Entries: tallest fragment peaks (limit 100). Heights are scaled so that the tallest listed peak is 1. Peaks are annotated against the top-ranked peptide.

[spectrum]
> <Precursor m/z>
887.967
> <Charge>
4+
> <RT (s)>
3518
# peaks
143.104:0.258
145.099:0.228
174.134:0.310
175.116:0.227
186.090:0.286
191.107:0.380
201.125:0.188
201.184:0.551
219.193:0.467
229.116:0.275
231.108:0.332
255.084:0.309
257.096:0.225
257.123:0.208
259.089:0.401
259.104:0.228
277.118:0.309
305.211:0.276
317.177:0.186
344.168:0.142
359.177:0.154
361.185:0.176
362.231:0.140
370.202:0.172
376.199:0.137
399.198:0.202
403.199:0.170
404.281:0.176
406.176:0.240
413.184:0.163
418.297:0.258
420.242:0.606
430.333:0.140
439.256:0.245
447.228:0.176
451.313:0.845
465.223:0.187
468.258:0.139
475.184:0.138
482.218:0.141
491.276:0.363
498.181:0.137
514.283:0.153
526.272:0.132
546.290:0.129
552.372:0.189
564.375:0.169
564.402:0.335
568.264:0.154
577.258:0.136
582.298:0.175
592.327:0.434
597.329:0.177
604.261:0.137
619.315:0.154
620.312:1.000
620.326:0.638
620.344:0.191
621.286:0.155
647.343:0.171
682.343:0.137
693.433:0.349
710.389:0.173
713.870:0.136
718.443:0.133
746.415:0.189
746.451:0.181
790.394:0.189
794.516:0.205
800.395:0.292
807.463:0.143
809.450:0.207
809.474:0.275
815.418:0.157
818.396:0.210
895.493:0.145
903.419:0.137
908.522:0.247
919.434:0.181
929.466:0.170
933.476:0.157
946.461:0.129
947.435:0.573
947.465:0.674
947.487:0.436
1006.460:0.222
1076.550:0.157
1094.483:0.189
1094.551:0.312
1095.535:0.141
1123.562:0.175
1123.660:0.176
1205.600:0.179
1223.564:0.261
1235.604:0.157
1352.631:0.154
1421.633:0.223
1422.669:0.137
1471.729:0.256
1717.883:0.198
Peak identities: 257.123 -> internal GQA, 305.211 -> tag ion, 420.242 -> b1, 451.313 -> y1, 491.276 -> b2, 564.402 -> y2, 592.327 -> a3, 604.261 -> internal PTEFE, 620.326 -> b3, 693.433 -> y3, 800.395 -> b5-H2O, 908.522 -> y5, 929.466 -> b6-H2O, 947.465 -> b6, 1094.551 -> b7, 1223.564 -> b8, 1352.631 -> b9, 1421.633 -> b10-H2O
Hits:
1. (itraq8)-DAEPTEFEESIGQALFDLENTNTELK(itraq8) (0.90)
Modifications: an iTRAQ 8-plex tag on the N-terminus and an iTRAQ 8-plex tag on K26 | Molecular formula: C141[13C]14H242N36[15N]2O56 | Calculated mass: 3547.7667 Da | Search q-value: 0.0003 | Protein: 40S ribosomal protein S7 (Ahy_B05g075091, A0A444Z0F7) | Protein positions: 68-93 | Protein's organism: Arachis hypogaea | Observed mass: 3547.839 Da

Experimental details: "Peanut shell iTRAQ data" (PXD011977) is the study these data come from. The sample originates from Arachis hypogaea. Conditions of this sample: run type: fraction series; material: shell; extract: high-pH reversed-phase peptide fraction; itraq channels: mixed treatment conditions. Proteins were subjected to digestion with trypsin. MS used: TripleTOF 5600.